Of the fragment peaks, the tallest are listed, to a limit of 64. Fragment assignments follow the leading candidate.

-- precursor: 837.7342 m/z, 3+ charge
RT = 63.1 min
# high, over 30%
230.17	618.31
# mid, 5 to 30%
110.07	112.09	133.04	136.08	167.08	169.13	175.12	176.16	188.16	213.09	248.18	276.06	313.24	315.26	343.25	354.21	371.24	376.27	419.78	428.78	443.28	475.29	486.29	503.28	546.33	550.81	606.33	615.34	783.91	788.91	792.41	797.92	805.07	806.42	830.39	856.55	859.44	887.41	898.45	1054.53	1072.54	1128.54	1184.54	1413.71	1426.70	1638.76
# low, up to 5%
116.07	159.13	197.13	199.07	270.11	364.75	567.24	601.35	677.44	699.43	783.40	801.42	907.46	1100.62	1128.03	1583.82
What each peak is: {"y1 +R": 175.12, "y3 +PV": 371.24, "y4(2+) +K[+229.1629]": 364.75, "y5 +Q": 856.55, "y5(2+)": 428.78, "y6(2+) +D": 486.29, "y7 +E": 1100.62, "y7(2+)": 550.81, "y8(2+) +E": 615.34, "b1 +[+229.1629]-L": 343.25, "b2 +C[+57.0215]": 503.28, "b3 +D": 618.31, "b5 +PD": 830.39, "b6 +G": 887.41, "y3-NH3": 354.21, "y8-H2O(2+)": 606.33, "y10-H3PO4": 1413.71, "y12-H3PO4": 1583.82, "y12-H3PO4(2+)": 792.41, "y14-H3PO4(2+)": 898.45, "b9-H3PO4": 1184.54, "a1": 315.26, "a2": 475.29, "prec-H3PO4(3+)": 805.07, "int(PV-CO)": 169.13, "int(PV)": 197.13, "int(DP)": 213.09, "int(PDG)": 270.11, "int(C[+57.0215]D)": 276.06, "int(DQK[+229.1629])": 601.35, "imm R-NH3": 112.09, "imm C(cam)": 133.04, "tag ion": 230.17}
Peptide call: [+229.1629]-LC[+57.0215]DPDGLS[+79.9663]DEEDQK[+229.1629]PVR (confident, 99%)
Modified residues: a TMT 6/10/11-plex tag on the N-terminus, carbamidomethylation on C2, phosphorylation on S8 and a TMT 6/10/11-plex tag on K14
Theoretical neutral mass: 2510.1766 Da
Matched intensity: 70%
Backbone bonds with an ion: 12 of 16
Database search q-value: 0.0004

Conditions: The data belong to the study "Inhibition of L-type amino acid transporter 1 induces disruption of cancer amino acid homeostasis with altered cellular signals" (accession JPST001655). Organism: Homo sapiens. Cleavage enzyme: trypsin. Acquisition was done on Q Exactive.